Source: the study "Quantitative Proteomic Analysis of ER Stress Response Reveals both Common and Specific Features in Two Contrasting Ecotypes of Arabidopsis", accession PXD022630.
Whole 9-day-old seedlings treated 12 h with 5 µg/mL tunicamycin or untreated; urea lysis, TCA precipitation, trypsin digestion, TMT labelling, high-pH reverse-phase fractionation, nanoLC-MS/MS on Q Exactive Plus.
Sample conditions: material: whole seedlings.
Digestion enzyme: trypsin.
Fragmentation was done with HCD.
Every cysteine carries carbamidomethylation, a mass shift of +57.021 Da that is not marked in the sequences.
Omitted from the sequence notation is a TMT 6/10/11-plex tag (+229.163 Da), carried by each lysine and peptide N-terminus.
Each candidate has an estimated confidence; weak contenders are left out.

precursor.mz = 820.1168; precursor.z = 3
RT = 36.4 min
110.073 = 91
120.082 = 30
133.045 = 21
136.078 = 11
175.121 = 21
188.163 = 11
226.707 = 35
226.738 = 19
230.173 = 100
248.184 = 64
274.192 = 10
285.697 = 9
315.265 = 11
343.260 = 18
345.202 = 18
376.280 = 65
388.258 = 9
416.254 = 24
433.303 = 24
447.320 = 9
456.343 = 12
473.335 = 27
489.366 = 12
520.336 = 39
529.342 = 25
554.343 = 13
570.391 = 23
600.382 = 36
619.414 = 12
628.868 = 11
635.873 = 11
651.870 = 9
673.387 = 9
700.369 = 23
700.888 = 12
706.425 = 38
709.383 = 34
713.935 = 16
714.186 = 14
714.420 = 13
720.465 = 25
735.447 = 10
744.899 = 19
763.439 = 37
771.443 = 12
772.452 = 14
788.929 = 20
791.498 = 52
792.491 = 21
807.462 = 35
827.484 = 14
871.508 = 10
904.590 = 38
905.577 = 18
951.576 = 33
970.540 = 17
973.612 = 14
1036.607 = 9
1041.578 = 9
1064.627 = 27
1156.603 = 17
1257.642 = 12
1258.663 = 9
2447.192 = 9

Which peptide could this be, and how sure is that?
ILYTALCHTDAYTWSGK
Confidence: near certain

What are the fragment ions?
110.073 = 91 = imm H
120.082 = 30 = ?
133.045 = 21 = imm C(cam)
136.078 = 11 = imm Y
175.121 = 21 = ?
188.163 = 11 = ?
226.707 = 35 = ?
226.738 = 19 = ?
230.173 = 100 = tag ion
248.184 = 64 = ?
274.192 = 10 = ?
285.697 = 9 = ?
315.265 = 11 = a1+
343.260 = 18 = b1+
345.202 = 18 = y4-NH3++
376.280 = 65 = y1+
388.258 = 9 = ?
416.254 = 24 = ?
433.303 = 24 = y2+
447.320 = 9 = ?
456.343 = 12 = b2+
473.335 = 27 = ?
489.366 = 12 = ?
520.336 = 39 = y3+
529.342 = 25 = ?
554.343 = 13 = ?
570.391 = 23 = ?
600.382 = 36 = ?
619.414 = 12 = b3+
628.868 = 11 = ?
635.873 = 11 = ?
651.870 = 9 = b9++
673.387 = 9 = ?
700.369 = 23 = b10-H2O++
700.888 = 12 = ?
706.425 = 38 = y4+
709.383 = 34 = b10++
713.935 = 16 = ?
714.186 = 14 = ?
714.420 = 13 = ?
720.465 = 25 = b4+
735.447 = 10 = ?
744.899 = 19 = b11++
763.439 = 37 = ?
771.443 = 12 = ?
772.452 = 14 = ?
788.929 = 20 = ?
791.498 = 52 = b5+
792.491 = 21 = b5+ isotope
807.462 = 35 = y5+
827.484 = 14 = ?
871.508 = 10 = ?
904.590 = 38 = b6+
905.577 = 18 = ?
951.576 = 33 = ?
970.540 = 17 = y6+
973.612 = 14 = ?
1036.607 = 9 = ?
1041.578 = 9 = y7+
1064.627 = 27 = b7+
1156.603 = 17 = y8+
1257.642 = 12 = y9+
1258.663 = 9 = y9+ isotope
2447.192 = 9 = ?